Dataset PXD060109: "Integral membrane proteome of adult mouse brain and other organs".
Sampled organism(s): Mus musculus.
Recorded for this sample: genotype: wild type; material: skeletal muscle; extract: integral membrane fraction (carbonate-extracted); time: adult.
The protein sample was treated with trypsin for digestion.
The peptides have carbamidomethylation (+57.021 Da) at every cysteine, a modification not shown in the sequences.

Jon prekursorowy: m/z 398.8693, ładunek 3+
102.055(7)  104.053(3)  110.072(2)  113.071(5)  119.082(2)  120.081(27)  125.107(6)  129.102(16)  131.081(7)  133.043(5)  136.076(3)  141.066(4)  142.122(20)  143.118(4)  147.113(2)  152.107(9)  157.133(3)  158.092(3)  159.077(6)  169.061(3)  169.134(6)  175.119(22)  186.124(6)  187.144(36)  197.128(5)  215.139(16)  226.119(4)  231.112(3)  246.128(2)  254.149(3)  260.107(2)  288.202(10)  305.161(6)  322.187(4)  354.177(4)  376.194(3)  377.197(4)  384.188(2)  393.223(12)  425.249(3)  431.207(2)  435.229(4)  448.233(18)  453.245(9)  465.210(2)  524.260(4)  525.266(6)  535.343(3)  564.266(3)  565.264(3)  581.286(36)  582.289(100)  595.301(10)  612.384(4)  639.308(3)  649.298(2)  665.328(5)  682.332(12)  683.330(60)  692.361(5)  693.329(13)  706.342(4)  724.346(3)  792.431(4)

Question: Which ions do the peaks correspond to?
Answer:
mz,ion
175.119,y1 +R
288.202,y2 +I
448.233,y3 +C
595.301,y4 +F
724.346,y5 +E
158.092,y1-NH3
431.207,y3-NH3
169.061,b2-H2O
354.177,b4-H2O
453.245,b5-H2O
582.289,b6-H2O
102.055,a1
159.077,a2
120.081,imm F
133.043,imm C(cam)

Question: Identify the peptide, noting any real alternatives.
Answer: EGGKVEFCIR
P(correct): 99%

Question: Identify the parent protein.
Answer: Protein phosphatase 1 regulatory subunit 3A (Ppp1r3a, Q99MR9), residues 202 to 211.

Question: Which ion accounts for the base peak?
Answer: m/z 582.289 is identified as b6-H2O, representing the first 6 residues (EGGKVE), charge 1+ after loss of water.

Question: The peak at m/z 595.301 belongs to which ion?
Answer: It is y4 at m/z 595.301: the last 4 residues (FCIR), charge 1+.

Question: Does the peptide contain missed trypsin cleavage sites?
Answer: Yes: after K4 (1 in all).